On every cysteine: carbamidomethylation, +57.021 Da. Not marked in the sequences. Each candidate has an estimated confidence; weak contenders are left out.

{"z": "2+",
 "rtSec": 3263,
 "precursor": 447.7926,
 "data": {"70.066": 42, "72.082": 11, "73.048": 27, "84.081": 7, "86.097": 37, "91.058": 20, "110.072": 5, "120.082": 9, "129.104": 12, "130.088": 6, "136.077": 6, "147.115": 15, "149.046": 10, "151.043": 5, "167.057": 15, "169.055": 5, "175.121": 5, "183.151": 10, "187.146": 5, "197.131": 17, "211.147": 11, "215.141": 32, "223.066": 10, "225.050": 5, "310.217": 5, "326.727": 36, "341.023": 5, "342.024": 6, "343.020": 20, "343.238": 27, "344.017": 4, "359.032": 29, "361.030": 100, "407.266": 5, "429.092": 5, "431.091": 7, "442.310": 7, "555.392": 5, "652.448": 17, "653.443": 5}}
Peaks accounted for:
147.12: y(1)
343.24: y(3)
442.31: y(4)
555.39: y(5)
652.45: y(6)
326.73: y(6)++
129.10: y(1)-H2O
130.09: y(1)-NH3
215.14: a(2)
310.22: internal PLV
70.07: immonium P
72.08: immonium V
84.08: immonium K-NH3
86.10: immonium L/I
Proposed peptides:
1. ELPLVPVK (confidence 99%)
PTMs: none
Formula: C43H75N9O11
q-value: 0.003
From protein: U5 small nuclear ribonucleoprotein 40 kDa protein (SNRNP40, Q96DI7)
Position in protein: 11-18
Organism: Homo sapiens
Observed mass: 893.571 Da

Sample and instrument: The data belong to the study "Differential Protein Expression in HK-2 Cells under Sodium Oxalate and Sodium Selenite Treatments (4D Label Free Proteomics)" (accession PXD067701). Sample organism: Homo sapiens. Digestion enzyme: trypsin. Note that the data were acquired on Q Exactive with HCD fragmentation.